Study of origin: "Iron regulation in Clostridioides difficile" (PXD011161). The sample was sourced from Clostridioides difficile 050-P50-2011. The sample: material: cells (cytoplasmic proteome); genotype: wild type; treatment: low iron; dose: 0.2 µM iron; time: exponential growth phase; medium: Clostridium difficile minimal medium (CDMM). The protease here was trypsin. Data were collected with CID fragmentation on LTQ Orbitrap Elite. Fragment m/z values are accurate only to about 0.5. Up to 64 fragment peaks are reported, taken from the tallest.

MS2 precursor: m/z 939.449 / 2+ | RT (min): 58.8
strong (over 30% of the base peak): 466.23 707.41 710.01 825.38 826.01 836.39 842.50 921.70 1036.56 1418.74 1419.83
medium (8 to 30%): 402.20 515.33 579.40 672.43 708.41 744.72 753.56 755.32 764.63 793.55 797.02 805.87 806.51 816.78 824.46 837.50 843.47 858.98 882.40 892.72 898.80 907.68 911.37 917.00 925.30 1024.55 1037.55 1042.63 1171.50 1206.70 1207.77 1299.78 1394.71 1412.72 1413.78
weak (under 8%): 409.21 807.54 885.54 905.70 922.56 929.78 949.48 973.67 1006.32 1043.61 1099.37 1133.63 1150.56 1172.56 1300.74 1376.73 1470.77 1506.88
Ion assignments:
- y3 +SM(ox)R, 409.21
- y4 +G, 466.23
- y5 +I, 579.40
- y6 +Q, 707.41
- y7 +E, 836.39
- y8 +I, 949.48
- y9 +S, 1036.56
- y11 +GL, 1206.70
- y13 +PD, 1418.74
- y13^2, 710.01
- y14^2 +S, 753.56
- y15^2 +S, 797.02
- y16^2 +G, 825.38
- b7, 672.43
- b9 +GL, 842.50
- b11 +SI, 1042.63
- b12 +E, 1171.50
- b13 +Q, 1299.78
- b14 +I, 1412.72
- b9-H2O, 824.46
- b10-H2O, 911.37
- b11-H2O, 1024.55
- b14-H2O, 1394.71
- y6+i, 708.41
- y7+i, 837.50
- b9+i, 843.47
- y9+i, 1037.55
- b11+i, 1043.61
- b12+i, 1172.56
- y11+i, 1207.77
- b13+i, 1300.74
- b14+i, 1413.78
- y13+i, 1419.83
Interpretation: DIGSSPDGLSIEQIGSM(ox)R (99%)
Modified residues: oxidation on M17
Elemental formula: C76H128N22O31S
Bonds covered: 12 of 17
Observed mass: 1876.883 Da
Residues the ladder does not order: D1-I2, P6-D7, G8-L9, S16-R18